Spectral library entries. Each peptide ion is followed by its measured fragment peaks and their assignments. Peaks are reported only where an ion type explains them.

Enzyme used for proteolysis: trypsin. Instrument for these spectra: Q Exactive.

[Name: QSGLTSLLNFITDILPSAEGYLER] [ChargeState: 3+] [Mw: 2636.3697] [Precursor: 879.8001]
101.070[2] a1+
120.081[37] F immonium
136.076[11] Y immonium
157.098[3] int(PS-CO)
167.082[3] int(PS-H2O)
175.120[11] y1+
185.092[3] int(PS)
187.071[2] int(EG)
201.125[4] int(SL)
215.139[3] int(LT)
216.098[3] b2+
217.082[4] int(TD)
228.135[5] int(LN)
234.124[2] int(NF-CO)
243.134[4] int(LE)
245.129[2] a3+
262.119[2] int(NF)
330.168[4] int(ITD)
375.204[4] int(LNF)
470.224[3] b5-NH3+
637.332[11] y5+
669.356[3] b7-H2O+
687.360[4] b7+
766.372[4] y6+
782.440[3] b8-H2O+
800.450[3] b8+
837.408[6] y7+
897.455[3] b9-NH3+
914.502[7] b9+
924.443[9] y8+
1003.468[3] y9-H2O+
1021.497[100] y9+
1043.555[4] b10-H2O+
1044.547[7] b10-NH3+
1061.557[4] b10+
1134.583[15] y10+
1247.663[3] y11+
1362.682[3] y12+
1463.718[3] y13+
$$$$
Certainty: 99%

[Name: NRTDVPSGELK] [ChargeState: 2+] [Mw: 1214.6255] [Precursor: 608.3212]
129.103[79] y1-H2O+
130.087[62] y1-NH3+
147.113[85] y1+
260.196[59] y2+
271.152[12] b2+
371.156[14] int(PSGE)
372.198[12] b3+
487.224[86] b4+
586.297[42] b5+
827.396[18] b8+
928.442[42] a9+
956.439[100] b9+
$$$$
Certainty: 99%

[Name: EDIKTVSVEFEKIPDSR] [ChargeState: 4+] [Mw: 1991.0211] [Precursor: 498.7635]
102.056[21] a1+
112.087[2] R-NH3 immonium
120.081[35] F immonium
159.113[16] int(VS-CO)
173.128[5] int(TV-CO)
175.119[12] y1+
183.113[2] int(TV-H2O)
187.108[8] int(VS)
201.124[9] int(TV)
227.066[2] b2-H2O+
229.119[2] int(DI)
240.134[20] int(EK-H2O)
242.186[4] int(IK)
245.078[2] b2+
245.124[5] y2-NH3+
249.124[17] int(EF-CO)
258.144[4] int(EK)
259.108[6] int(EF-H2O)
262.151[100] y2+
277.118[6] int(EF)
371.230[2] int(EKI)
377.178[6] y3+
457.203[3] y4-NH3+
474.231[64] y4+
496.262[2] y8++
518.295[2] int(FEKI)
569.293[12] b5-H2O+
587.312[19] b5+
715.412[13] y6+
755.390[2] b7-H2O+
844.446[10] y7+
$$$$
Certainty: 99%

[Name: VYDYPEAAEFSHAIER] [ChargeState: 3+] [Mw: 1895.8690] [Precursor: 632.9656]
102.056[15] E immonium
110.072[17] H immonium
120.082[19] F immonium
136.076[100] Y immonium
157.133[3] int(AI-CO)
173.093[2] int(EA-CO)
175.119[12] y1+
185.129[4] int(AI)
199.109[16] int(PE-CO)
201.087[7] int(EA)
215.140[38] int(IE-CO)
227.103[21] int(PE)
235.145[23] a2+
243.134[9] int(IE)
251.103[11] int(YD-CO)
263.139[5] b2+
279.098[8] int(YD)
298.141[14] int(PEA)
369.177[3] int(PEAA)
378.167[8] b3+
488.282[5] y4+
625.345[4] y5+
712.374[13] y6+
859.455[10] y7+
970.479[4] y8-H2O+
988.480[10] y8+
1059.518[19] y9+
1130.568[20] y10+
1259.596[8] y11+
1356.655[6] y12+
$$$$
Certainty: 99%